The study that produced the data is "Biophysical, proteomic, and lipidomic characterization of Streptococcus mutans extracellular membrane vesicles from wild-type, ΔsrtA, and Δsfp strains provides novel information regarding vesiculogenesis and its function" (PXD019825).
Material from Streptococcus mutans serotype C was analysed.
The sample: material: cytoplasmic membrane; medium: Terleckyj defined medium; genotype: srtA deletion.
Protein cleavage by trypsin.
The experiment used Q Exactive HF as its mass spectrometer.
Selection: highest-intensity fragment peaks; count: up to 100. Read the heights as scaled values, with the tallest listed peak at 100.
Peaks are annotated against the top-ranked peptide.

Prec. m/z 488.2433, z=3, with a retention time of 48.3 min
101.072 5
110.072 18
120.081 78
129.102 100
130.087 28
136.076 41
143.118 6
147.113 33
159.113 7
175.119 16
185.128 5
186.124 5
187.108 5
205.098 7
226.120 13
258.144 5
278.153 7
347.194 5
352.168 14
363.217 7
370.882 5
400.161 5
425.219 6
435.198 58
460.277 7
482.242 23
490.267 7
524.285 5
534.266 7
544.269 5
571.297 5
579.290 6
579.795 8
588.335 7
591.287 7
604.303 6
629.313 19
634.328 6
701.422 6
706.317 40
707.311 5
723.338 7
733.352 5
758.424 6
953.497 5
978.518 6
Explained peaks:
147.113,y1 +K
278.153,y2 +M
425.219,y3 +F
482.242,y4 +G
629.313,y5 +F
435.198,b3 +RYD
534.266,b4 +V
591.287,b5 +G
706.317,b6 +D
129.102,y1-H2O
130.087,y1-NH3
205.098,int. FG
352.168,int. FGF
120.081,imm. F
136.076,imm. Y
Candidate: RYDVGDKFGFMK
Chance of being right: 99%
Chemical formula: C67H99N17O18S
Monoisotopic mass: 1461.7075 Da
Error: +0.4 ppm
Bond coverage: 9 of 11
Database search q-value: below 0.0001
Source protein: UTP--glucose-1-phosphate uridylyltransferase (gluA, O66123)
Species: Streptococcus mutans
Precursor neutral mass: 1461.708 Da
Stretches of unproven order: R1-D3